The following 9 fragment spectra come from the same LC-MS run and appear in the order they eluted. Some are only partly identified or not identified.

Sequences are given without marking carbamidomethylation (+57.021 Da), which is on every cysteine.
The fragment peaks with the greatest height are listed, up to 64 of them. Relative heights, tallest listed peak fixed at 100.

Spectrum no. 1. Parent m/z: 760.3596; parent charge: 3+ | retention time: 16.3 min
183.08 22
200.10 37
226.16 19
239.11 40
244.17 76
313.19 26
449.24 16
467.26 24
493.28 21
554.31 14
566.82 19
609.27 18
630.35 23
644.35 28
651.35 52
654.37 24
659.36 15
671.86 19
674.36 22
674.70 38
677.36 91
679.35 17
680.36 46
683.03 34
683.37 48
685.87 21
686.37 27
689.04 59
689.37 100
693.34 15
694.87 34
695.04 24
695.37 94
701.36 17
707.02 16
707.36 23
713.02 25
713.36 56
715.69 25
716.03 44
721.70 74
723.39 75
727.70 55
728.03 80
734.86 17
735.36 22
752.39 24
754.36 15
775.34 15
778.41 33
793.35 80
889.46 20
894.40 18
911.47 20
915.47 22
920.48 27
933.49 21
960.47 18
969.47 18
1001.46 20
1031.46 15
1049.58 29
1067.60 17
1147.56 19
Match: AQGQIRS(+79.97)PTKTHTPSPTS(+79.97)PK 0.95
Elemental formula: C90H153N29O36P2 | Theoretical neutral mass: 2278.0508 Da | Bond coverage: 8 of 19 | From protein: Adenylyl cyclase-associated protein 2 (Cap2, Q9CYT6) | Taxon: Mus musculus
Identified fragments: y7-H3PO4+ 695.37, y7+ 793.35, prec-H3PO4+++ M+1 728.03, y2+ 244.17, b7-H3PO4+ 723.39, prec-H3PO4+++ 727.70, b3-H2O+ 239.11, b2+ 200.10, b13-H3PO4++ 694.87, b10-H3PO4+ 1049.58, b12-H3PO4++ 644.35, y3-H3PO4+ 313.19, b6+ 654.37, b13-H2O++ M+1 735.36, b2-NH3+ 183.08, b9-H2O+ 1001.46, b10+ 1147.56, y2-H2O+ 226.16, b18-H3PO4++ 969.47, y5+ 609.27, y8+ 894.40, b13-H2O++ 734.86, prec-H2O+++ 754.36, y7-H2O+ 775.34, y9+ 1031.46, b12++ 693.34

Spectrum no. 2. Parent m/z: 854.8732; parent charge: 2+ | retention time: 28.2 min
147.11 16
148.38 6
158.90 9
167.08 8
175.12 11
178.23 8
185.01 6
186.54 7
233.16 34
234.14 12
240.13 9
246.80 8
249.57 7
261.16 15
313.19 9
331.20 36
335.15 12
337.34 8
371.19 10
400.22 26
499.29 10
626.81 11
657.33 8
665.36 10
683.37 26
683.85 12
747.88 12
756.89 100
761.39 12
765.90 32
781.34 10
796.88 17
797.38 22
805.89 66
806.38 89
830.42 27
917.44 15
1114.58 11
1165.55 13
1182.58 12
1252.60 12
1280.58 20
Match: FLEQSRS(+79.97)PSVS(+79.97)PSK 0.95
Elemental formula: C67H111N19O29P2 | Theoretical neutral mass: 1707.7270 Da | Bond coverage: 6 of 13 | From protein: Syndetin (Vps50, Q8CI71) | Taxon: Mus musculus
Identified fragments: prec-H3PO4++ 805.89, y3+ 331.20, a2+ 233.16, b7-H3PO4+ 830.42, y7-H3PO4+ 683.37, y4-H3PO4+ 400.22, y1+ 147.11, b2+ 261.16, b6+ 761.39, y2+ 234.14, y5-H3PO4+ 499.29, y7+ 781.34, LEQ internal 371.19, y3-H2O+ 313.19

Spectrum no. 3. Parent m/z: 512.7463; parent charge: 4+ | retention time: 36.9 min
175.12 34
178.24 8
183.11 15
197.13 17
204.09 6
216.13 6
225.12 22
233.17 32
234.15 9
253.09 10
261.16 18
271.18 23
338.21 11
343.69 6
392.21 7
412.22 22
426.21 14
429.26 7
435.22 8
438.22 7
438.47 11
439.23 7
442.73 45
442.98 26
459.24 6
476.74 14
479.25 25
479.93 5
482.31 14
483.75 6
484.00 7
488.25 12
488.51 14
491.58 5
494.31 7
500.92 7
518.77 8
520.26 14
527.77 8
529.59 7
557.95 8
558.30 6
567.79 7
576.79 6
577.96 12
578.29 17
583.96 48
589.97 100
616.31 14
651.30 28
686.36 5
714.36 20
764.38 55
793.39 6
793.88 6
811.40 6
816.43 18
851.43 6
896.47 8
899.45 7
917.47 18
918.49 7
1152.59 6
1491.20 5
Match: SLPDRT(+79.97)PFHTSLHSGTSK 0.50 or S(+79.97)LPDRTPFHTSLHSGTSK 0.40
Positional isomers that this scan does not fully resolve.
From protein: Dematin (Dmtn, Q9WV69) | Taxon: Mus musculus
Identified fragments (first sequence): b11-H2O++ 651.30, y5+ 479.25, y9+ 917.47, y8+ 816.43, b2-H2O+ 183.11, y6+ 616.31, prec-H3PO4++++ 488.25, y2+ 234.15, y10-H2O++ 518.77, y10++ 527.77, b8-H3PO4+ 896.47, HTSL internal 439.23, y4+ 392.21, y9++ 459.24, y2-H2O+ 216.13

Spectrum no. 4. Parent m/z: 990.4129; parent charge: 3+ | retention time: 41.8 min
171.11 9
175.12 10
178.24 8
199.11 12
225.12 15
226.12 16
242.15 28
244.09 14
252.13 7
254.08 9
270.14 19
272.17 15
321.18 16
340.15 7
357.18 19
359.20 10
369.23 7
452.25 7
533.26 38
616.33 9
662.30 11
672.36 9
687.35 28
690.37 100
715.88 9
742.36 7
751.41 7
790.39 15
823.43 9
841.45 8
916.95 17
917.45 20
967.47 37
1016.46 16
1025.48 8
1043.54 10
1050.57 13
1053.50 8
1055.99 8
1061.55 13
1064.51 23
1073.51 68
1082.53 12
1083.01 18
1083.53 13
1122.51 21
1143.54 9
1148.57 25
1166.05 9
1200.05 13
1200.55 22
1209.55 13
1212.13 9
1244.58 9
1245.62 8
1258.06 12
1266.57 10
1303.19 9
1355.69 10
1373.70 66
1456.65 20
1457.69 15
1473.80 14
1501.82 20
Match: LQDS(+79.97)SDPDTGSEEEVSSRLS(+79.97)PPHSPR 0.40 or LQDSS(+79.97)DPDTGSEEEVSSRLS(+79.97)PPHSPR 0.30 or another sequence or form 0.30
Positional isomers that this scan does not fully resolve.
Identified fragments (first sequence): y6+ 690.37, y20-H3PO4++ 1073.51, y18-H3PO4++ 967.47, b2+ 242.15, y20++ 1122.51, y17-H3PO4++ M+1 917.45, b3+ 357.18, y17-H3PO4++ 916.95, y18++ 1016.46, b2-NH3+ 225.12, y2+ 272.17, y3+ 359.20, y1+ 175.12, y6-H2O+ 672.36, y13-H3PO4++ 715.88, b3-NH3+ 340.15

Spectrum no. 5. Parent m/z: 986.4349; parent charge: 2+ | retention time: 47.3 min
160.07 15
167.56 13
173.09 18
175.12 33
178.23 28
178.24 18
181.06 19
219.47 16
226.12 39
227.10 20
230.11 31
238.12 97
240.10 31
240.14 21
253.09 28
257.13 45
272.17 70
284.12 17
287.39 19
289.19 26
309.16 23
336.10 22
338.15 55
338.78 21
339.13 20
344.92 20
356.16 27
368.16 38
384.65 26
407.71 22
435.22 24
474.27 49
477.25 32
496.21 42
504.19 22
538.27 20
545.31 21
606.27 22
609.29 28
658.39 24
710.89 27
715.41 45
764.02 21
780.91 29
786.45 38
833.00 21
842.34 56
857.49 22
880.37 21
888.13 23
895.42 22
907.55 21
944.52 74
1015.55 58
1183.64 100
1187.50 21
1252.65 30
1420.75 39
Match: QSS(+79.97)APAS(+79.97)PAASAAGLAGQAAK 0.50 or QS(+79.97)SAPAS(+79.97)PAASAAGLAGQAAK 0.45
Positional isomers that this scan does not fully resolve.
From protein: Calcium/calmodulin-dependent protein kinase II gamma (Camk2g, A0A286YCW8) | Taxon: Mus musculus
Identified fragments (first sequence): y14+ 1183.64, y11+ 944.52, y12+ 1015.55, y5+ 474.27, AGQ internal 257.13, y8+ 715.41, y17-H3PO4+ 1420.75, y9+ 786.45, AAS internal 230.11, b4-H3PO4+ 356.16, y3+ 289.19, y7+ 658.39, PAS(+79.97)PA internal 504.19, S(+79.97)AP internal 336.10, y10+ 857.49, APA internal 240.14, y6+ 545.31

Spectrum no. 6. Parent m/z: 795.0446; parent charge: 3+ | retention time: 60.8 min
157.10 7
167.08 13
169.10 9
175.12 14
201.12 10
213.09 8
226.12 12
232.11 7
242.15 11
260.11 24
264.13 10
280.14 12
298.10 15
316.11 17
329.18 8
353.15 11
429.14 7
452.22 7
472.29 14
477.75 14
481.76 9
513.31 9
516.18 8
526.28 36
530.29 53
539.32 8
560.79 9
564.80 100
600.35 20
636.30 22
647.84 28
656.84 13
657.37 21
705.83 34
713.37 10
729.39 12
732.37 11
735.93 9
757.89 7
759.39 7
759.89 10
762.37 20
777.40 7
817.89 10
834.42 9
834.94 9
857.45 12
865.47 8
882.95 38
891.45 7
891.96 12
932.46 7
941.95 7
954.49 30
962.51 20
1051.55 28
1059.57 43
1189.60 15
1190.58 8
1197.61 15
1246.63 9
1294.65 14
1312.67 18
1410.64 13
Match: VCVGSPPGPGLGSS(+79.97)PPGAEGAPSLR 0.60 or VCVGS(+79.97)PPGPGLGSSPPGAEGAPSLR 0.15 or VCVGSPPGPGLGS(+79.97)SPPGAEGAPSLR 0.10
Positional isomers that this scan does not fully resolve.
From protein: Serine/threonine-protein kinase ULK2 (Ulk2, Q9QY01) | Taxon: Mus musculus
Identified fragments (first sequence): y11++ 526.28, y10+ 954.49, y11+ 1051.55, b2+ 260.11, y6+ 600.35, prec-H3PO4+++ 762.37, y1+ 175.12, y4+ 472.29, y10++ 477.75, y7+ 729.39, y9+ 857.45, PGA internal 226.12, y20-H3PO4++ 891.96, y12-H3PO4++ 560.79, a2+ 232.11

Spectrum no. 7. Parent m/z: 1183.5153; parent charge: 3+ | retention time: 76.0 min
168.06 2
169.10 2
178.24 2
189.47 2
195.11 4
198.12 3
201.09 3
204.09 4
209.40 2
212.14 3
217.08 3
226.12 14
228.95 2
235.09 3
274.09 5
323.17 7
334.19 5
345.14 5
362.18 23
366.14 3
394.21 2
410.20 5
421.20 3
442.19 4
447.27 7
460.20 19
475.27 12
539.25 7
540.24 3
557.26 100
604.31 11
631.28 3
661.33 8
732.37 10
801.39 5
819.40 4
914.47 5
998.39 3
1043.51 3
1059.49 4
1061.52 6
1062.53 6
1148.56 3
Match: (-17.03)-QLHIEGASLELSDDDTESKTS(+79.97)DVNDTQPPQSE 0.25 or (-17.03)-QLHIEGASLELSDDDTES(+79.97)KTSDVNDTQPPQSE 0.20 or (-17.03)-QLHIEGASLELS(+79.97)DDDTESKTSDVNDTQPPQSE 0.15 or (-17.03)-QLHIEGASLELSDDDTESKT(+79.97)SDVNDTQPPQSE 0.10 or another sequence or form 0.30
Positional isomers that this scan does not fully resolve.
Identified fragments (first sequence): y5+ 557.26, b3+ 362.18, y4+ 460.20, QP internal 226.12, b4+ 475.27, b5+ 604.31, b7+ 732.37, b6+ 661.33, a4+ 447.27, y5-H2O+ 539.25, QPP internal 323.17, b8-H2O+ 801.39, b9-H2O+ 914.47, a3+ 334.19, y3-H2O+ 345.14, b8++ 410.20, PP internal 195.11, b8+ 819.40, y4-H2O+ 442.19, b10-H2O+ 1043.51, y2+ 235.09, QP-CO internal 198.12, y2-H2O+ 217.08

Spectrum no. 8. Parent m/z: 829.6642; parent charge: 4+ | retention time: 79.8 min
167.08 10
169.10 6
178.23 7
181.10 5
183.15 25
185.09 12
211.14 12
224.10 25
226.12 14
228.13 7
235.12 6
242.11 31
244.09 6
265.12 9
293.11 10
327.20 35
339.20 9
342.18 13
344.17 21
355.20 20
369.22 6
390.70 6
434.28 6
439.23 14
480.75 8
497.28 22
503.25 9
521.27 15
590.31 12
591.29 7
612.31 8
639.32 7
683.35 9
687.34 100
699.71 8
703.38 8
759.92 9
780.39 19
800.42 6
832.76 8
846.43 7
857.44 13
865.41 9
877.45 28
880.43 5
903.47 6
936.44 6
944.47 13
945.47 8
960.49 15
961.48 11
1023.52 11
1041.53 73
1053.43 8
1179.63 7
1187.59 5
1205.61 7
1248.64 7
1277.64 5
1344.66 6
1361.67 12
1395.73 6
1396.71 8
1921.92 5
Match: LNNLSPASHLASSS(+79.97)PPPGLPSGLPSGLPSGSPSR 0.40 or LNNLS(+79.97)PASHLASSSPPPGLPSGLPSGLPSGSPSR 0.25 or LNNLSPASHLASS(+79.97)SPPPGLPSGLPSGLPSGSPSR 0.15 or LNNLSPASHLAS(+79.97)SSPPPGLPSGLPSGLPSGSPSR 0.05 or another sequence or form 0.15
Positional isomers that this scan does not fully resolve.
From protein: SRC kinase signaling inhibitor 1 (Srcin1, Q9QWI6) | Taxon: Mus musculus
Identified fragments (first sequence): y7+ 687.34, y11+ 1041.53, PSG internal 242.11, PSG-H2O internal 224.10, y7++ 344.17, GLPS internal 355.20, b8-NH3+ 780.39, y11++ 521.27, b20-H3PO4++ 960.49, y9+ 857.44, b3+ 342.18, y10+ 944.47, b14-H3PO4+ 1361.67, y11-H2O+ 1023.52, y5+ 503.25, b2+ 228.13, b12+ 1205.61, y15+ 1395.73, y8+ 800.42

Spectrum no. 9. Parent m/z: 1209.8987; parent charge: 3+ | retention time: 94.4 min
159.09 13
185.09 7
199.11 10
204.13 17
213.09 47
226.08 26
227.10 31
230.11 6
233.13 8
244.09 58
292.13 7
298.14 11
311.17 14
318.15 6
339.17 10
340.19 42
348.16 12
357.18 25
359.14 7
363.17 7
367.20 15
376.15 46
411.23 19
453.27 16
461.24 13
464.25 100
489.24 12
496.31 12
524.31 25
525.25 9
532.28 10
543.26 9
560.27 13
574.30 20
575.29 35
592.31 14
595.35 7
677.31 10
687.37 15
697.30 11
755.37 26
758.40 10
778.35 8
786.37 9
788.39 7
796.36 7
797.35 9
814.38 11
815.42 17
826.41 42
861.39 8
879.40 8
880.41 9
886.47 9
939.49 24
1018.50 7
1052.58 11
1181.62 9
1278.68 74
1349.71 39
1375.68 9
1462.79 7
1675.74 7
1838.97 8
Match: ENIWDGVTTKTFCGT(+79.97)PDYIAPEIIAYQPYGK 0.80 or ENIWDGVTTKTFCGTPDY(+79.97)IAPEIIAYQPYGK 0.05 or another sequence or form 0.15
Positional isomers that this scan does not fully resolve.
From protein: Protein kinase C beta type (Prkcb, P68404) | Taxon: Mus musculus
Identified fragments (first sequence): y4+ 464.25, y11+ 1278.68, b2+ 244.09, PD internal 213.09, PDY internal 376.15, y7+ 826.41, PEI internal 340.19, y12+ 1349.71, y5-NH3+ 575.29, PE internal 227.10, b2-H2O+ 226.08, y6+ 755.37, b3+ 357.18, PEIIA internal 524.31, y8+ 939.49, IAPE internal 411.23, y2+ 204.13, PEII internal 453.27, y3+ 367.20, PEIIAY internal 687.37, y5+ 592.31, PDYIA internal 560.27, immonium W 159.09, PDYI internal 489.24, y9+ 1052.58, b7+ 814.38, APE internal 298.14, b6-H2O+ 697.30, PE-CO internal 199.11, b3-H2O+ 339.17, b4+ 543.26, b7-NH3+ 797.35, b4-H2O+ 525.25, y10+ 1181.62, WDG internal 359.14, b7-H2O+ 796.36, AYQ internal 363.17, YQ internal 292.13, PD-CO internal 185.09, y13+ 1462.79, PYG internal 318.15

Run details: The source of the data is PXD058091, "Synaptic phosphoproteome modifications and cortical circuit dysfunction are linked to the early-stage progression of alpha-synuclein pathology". Sample species: Mus musculus. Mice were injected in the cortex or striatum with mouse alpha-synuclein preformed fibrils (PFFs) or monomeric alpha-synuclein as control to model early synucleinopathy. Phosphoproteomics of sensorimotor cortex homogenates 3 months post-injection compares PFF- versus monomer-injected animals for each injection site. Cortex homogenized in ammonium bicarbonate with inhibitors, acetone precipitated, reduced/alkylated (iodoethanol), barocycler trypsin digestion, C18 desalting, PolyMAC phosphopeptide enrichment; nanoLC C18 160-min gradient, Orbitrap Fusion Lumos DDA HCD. Conditions of this sample: strain: C57; material: sensorimotor cortex homogenate; treatment: monomeric alpha-synuclein (control); time: 3 months post-injection; extract: phosphopeptide enrichment (PolyMAC). Enzymatic digestion was performed using trypsin. Precursors were fragmented using HCD; instrument: Orbitrap Fusion Lumos.